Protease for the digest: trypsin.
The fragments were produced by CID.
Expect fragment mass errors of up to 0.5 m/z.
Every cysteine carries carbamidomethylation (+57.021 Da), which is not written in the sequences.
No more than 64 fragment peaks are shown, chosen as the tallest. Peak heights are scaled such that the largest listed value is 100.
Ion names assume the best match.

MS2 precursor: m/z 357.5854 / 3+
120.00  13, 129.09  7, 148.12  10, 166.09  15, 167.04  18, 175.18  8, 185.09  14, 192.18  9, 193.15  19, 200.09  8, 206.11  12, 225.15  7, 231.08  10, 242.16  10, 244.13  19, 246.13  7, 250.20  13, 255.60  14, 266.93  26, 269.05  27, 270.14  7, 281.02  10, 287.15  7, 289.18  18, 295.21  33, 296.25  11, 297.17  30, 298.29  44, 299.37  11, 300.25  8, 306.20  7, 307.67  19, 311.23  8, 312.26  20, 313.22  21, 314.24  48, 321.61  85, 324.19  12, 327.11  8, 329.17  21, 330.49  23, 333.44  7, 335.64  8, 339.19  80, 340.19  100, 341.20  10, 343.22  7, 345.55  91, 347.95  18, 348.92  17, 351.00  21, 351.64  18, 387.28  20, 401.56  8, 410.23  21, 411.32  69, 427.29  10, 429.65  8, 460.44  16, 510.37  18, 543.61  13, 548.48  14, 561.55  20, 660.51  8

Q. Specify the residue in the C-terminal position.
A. The residue is arginine (R).

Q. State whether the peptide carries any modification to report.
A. Yes, record a heavy SILAC label on K1 and a heavy SILAC label on R9.

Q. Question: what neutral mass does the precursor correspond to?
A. 1069.734 Da, obtained as 3 × (m/z − 1.00728).

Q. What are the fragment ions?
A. 185.09 is y1; 298.29 is y2; 411.32 is y3; 510.37 is y4; 306.20 is y5^2+; 250.20 is b2; 460.44 is b4; 561.55 is b5; 660.51 is b6; 387.28 is b7^2+

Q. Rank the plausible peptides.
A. K(+8)LPLTVLLR(+10)
Estimated confidence: 0.98
Alternatives: none found